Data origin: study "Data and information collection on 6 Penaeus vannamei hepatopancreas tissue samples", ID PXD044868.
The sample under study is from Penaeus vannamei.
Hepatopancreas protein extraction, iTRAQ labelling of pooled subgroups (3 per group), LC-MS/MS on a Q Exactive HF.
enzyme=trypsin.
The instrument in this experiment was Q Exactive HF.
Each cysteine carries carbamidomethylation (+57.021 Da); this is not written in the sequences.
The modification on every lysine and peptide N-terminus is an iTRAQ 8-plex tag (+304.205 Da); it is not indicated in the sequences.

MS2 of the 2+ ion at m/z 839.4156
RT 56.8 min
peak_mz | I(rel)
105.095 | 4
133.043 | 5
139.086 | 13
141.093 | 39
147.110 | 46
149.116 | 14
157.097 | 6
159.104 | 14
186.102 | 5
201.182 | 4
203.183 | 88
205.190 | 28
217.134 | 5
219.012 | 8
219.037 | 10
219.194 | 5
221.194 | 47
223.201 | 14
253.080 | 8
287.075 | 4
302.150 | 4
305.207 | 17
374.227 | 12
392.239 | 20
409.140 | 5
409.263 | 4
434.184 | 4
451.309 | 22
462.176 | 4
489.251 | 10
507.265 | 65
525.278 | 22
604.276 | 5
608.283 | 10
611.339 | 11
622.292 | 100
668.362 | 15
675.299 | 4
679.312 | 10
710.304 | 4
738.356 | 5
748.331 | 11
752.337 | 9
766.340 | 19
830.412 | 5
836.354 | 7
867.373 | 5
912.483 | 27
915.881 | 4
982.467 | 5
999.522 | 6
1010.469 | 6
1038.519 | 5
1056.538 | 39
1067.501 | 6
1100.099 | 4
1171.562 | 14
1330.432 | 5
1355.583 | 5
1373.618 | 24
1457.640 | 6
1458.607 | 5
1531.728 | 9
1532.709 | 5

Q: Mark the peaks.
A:
133.043  Imm-C(cam)
305.207  whole tag
392.239  b1
451.309  y1
462.176  int. PFGC
489.251  b2-H2O
507.265  b2
604.276  b3-H2O
611.339  y2
622.292  b3
668.362  y3
679.312  b4
748.331  b5-H2O
766.340  b5
830.412  prec-H2O²⁺
912.483  y5
982.467  y6-NH3
999.522  y6
1010.469  b7
1038.519  y7-H2O
1056.538  y7
1067.501  b8
1171.562  y8

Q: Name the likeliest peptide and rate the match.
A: SDN(deam)GSPFGCK
Estimated confidence: very high

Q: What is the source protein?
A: Carboxypeptidase B (Q20AS8), residues 115 to 124; the same sequence is also encoded elsewhere (other genes: 1).